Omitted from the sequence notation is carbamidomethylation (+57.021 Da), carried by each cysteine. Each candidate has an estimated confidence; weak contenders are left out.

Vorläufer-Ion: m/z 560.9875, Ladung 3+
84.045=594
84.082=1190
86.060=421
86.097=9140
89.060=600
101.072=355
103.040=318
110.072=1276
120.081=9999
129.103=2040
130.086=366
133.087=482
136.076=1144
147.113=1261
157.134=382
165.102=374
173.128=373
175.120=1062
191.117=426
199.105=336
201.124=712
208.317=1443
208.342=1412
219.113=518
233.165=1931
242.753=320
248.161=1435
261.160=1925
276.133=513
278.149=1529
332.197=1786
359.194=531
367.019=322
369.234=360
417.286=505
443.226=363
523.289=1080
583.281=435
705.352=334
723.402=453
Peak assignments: 147.11 = y1 +K | 248.16 = y2 +T | 523.29 = y4 +FQ | 723.40 = y6 +SI | 261.16 = b2 +IF | 332.20 = b3 +A | 129.10 = y1-H2O | 130.09 = y1-NH3 | 359.19 = y3-NH3 | 233.17 = a2 | 173.13 = int(SI-CO) | 191.12 = int(FA-CO) | 201.12 = int(SI) | 219.11 = int(FA) | 276.13 = int(FQ) | 443.23 = int(PPTF) | 84.05 = imm(Q-NH3) | 84.08 = imm(K-NH3) | 86.10 = imm(L/I) | 101.07 = imm(Q) | 120.08 = imm(F)
Best candidate: IFAIPPTFASIFQTK, 0.90
Molecular formula: C83H125N17O20
Mass error: +7.1 ppm
Intensity explained: 74%
Bonds covered: 6 of 14
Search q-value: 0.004
Species: Felis catus
Measured neutral mass: 1679.941 Da

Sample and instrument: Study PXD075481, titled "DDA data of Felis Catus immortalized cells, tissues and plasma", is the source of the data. Species: Felis catus. Conditions of this sample: material: brain tissue; health: healthy. Digestion protease: trypsin. Note that the data were acquired on Q Exactive HF with HCD fragmentation.